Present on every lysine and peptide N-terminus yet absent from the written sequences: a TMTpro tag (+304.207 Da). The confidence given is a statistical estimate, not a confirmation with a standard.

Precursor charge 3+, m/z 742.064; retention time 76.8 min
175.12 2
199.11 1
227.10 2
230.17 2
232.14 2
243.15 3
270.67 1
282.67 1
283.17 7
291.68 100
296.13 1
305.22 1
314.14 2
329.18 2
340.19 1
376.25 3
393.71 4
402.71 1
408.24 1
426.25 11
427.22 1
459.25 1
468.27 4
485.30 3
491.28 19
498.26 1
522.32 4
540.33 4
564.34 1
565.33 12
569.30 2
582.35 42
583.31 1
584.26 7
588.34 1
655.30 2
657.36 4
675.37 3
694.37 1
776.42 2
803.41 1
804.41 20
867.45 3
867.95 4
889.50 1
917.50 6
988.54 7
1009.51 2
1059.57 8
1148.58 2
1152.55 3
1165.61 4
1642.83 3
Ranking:
  ADPSELAAPELEDPPRGR [very high, 99%]
Mods: only the fixed ones | Molecular formula: C89[13C]7H155N25[15N]2O33 | Matched intensity: 88% | Bond coverage: 12 of 17 | Protein: Calcium uptake protein 3, mitochondrial (Micu3, Q9CTY5) | Protein positions: 90-107 | Protein's organism: Mus musculus | Measured neutral mass: 2223.170 Da
Fragment assignments:
175.12 y1
199.11 internal PE-CO
227.10 internal PE
232.14 y2
243.15 y4++
283.17 y5-NH3++
291.68 y5++
296.13 internal PSE-H2O
305.22 cleaved tag
314.14 internal PSE
340.19 y6-H2O++
376.25 b1
408.24 internal PPRG
427.22 internal PSEL
468.27 y4-NH3
485.30 y4
491.28 b2
498.26 internal PSELA
565.33 y5-NH3
569.30 internal PSELAA
582.35 y5
583.31 y10++
584.26 internal PELED
588.34 b3
657.36 b4-H2O
675.37 b4
776.42 a5
804.41 b5
867.45 y16++
867.95 y16++ 13C
889.50 a6
917.50 b6
988.54 b7
1059.57 b8
1148.58 y10-NH3
1165.61 y10
1642.83 b13

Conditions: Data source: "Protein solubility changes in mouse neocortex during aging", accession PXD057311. The sample was sourced from Mus musculus. Recorded for this sample: run type: fraction series; material: neocortex; fraction: basic pH fraction 30. Proteins were digested with trypsin. Peptides were fragmented with HCD and the spectra were recorded on Orbitrap Exploris 480.